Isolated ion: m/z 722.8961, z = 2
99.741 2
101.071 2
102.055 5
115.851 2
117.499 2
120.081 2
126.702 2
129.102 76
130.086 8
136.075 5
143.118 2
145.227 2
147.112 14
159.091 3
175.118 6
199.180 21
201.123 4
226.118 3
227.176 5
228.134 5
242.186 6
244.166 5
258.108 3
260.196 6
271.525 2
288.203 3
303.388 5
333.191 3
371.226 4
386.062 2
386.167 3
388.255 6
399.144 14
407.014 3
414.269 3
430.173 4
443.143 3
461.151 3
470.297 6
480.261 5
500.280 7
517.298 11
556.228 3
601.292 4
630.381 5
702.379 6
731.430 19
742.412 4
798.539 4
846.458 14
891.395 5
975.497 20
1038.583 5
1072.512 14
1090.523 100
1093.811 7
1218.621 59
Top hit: ILKDEDTIEQLK
P(correct): 99%
Modified residues: none
Elemental formula: C63H109N15O23
Calculated monoisotopic mass: 1443.7821 Da
Mass error: -3.1 ppm
Explained intensity: 74%
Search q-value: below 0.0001
Species: Schistosoma mansoni
Neutral mass: 1443.778 Da
Explained peaks:
147.112 y1+
260.196 y2+
388.255 y3+
517.298 y4+
630.381 y5+
731.430 y6+
846.458 y7+
975.497 y8+
1090.523 y9+
1218.621 y10+
227.176 b2+
470.297 b4+
129.102 y1-H2O+
130.086 y1-NH3+
242.186 y2-H2O+
371.226 y3-NH3+
1072.512 y9-H2O+
199.180 a2+
258.108 EQ internal
461.151 DEDT internal
101.071 imm Q
102.055 imm E

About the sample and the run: Source organism: Schistosoma mansoni. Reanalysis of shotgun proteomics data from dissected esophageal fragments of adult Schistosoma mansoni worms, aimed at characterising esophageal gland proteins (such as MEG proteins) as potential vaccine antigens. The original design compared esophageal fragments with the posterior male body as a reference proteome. The sample: material: esophageal fragment of adult worm; time: adult, 45 days after mouse infection. The proteins underwent trypsin digestion. The mass spectrometer used for acquisition was Q Exactive HF.